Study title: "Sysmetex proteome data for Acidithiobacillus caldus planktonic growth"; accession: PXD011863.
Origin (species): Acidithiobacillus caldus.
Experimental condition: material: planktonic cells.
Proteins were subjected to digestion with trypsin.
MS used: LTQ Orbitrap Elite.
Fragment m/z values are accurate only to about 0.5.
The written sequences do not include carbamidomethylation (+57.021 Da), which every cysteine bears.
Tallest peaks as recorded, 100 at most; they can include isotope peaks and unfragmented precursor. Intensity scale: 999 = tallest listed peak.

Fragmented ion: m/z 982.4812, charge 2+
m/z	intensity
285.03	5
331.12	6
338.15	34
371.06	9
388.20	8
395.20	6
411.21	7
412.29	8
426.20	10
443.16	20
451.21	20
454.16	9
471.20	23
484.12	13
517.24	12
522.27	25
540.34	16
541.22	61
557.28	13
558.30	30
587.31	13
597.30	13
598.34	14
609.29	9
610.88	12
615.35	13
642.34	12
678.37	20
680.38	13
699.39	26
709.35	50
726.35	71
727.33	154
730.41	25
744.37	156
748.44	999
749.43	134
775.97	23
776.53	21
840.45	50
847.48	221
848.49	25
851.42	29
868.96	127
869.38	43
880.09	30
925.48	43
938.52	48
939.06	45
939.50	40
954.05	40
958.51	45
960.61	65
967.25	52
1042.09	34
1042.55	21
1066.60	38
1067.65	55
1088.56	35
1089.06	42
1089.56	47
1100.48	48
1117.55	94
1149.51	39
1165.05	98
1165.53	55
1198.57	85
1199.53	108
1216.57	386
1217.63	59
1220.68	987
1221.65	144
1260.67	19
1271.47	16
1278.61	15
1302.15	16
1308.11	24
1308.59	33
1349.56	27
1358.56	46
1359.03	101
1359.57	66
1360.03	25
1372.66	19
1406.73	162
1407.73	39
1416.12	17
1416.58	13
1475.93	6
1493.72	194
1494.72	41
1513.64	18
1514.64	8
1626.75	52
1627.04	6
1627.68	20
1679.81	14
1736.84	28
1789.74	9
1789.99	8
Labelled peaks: 338.15 y2, 471.20 b4, 522.27 y4, 541.22 b5-NH3, 558.30 b5, 726.35 b7-H2O, 727.33 b7-NH3, 730.41 y6-H2O, 744.37 b7, 748.44 y6, 749.43 y6 13C, 840.45 y14++, 847.48 y7, 848.49 y7 13C, 868.96 y15++, 925.48 y16++, 958.51 y8-H2O, 1089.56 a10, 1100.48 b10-NH3, 1117.55 b10, 1198.57 b11-H2O, 1199.53 b11-NH3, 1216.57 b11, 1217.63 b11 13C, 1220.68 y10, 1221.65 y10 13C, 1349.56 y11, 1406.73 y12, 1407.73 y12 13C, 1493.72 y13, 1494.72 y13 13C, 1626.75 b15, 1736.84 y15
Top candidate: NLGWSGEPFEVPEAIYR (confidence 99%)
Mods: none | Monoisotopic mass: 1962.9476 Da | Precursor mass error: +0.1 ppm | Intensity explained: 73% | Bond coverage: 11 of 16 | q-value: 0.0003 | Source protein: Transketolase (BAE27_14770, A0A1E7YWH2) | Position in protein: 277-293